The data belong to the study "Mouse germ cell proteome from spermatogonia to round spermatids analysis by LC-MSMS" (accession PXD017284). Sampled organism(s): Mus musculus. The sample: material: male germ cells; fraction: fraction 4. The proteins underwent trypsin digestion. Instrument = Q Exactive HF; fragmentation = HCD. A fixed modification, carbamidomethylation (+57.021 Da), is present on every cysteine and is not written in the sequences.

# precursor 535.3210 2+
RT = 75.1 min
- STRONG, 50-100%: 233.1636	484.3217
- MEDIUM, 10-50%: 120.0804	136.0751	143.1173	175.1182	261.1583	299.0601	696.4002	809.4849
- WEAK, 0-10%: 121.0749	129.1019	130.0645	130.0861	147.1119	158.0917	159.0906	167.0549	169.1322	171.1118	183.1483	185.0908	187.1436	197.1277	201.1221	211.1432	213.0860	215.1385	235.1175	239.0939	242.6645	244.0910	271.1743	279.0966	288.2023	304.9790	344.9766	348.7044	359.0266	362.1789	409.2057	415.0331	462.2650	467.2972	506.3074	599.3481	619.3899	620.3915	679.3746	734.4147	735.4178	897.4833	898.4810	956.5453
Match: LFLPDPVLR
Match probability: 0.99
Mods: none; Chemical formula: C52H84N12O12; Calculated monoisotopic mass: 1068.6332 Da; Cleavages seen: 7 of 8; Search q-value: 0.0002; Neutral mass: 1068.627 Da
What each peak is:
y4 484.3217
a2 233.1636
b2 261.1583
y6 696.4002
imm(F) 120.0804
y1 175.1182
y7 809.4849
int(PD) 213.0860
y6 2+ 348.7044
y5 599.3481
int(PD-CO) 185.0908
int(PV) 197.1277
y4-NH3 467.2972
int(PV-CO) 169.1322
y8 956.5453
int(LP-CO) 183.1483
y4 2+ 242.6645
y2-NH3 271.1743
y6-NH3 679.3746
y1-NH3 158.0917
int(PDPV) 409.2057
y2 288.2023
int(LP) 211.1432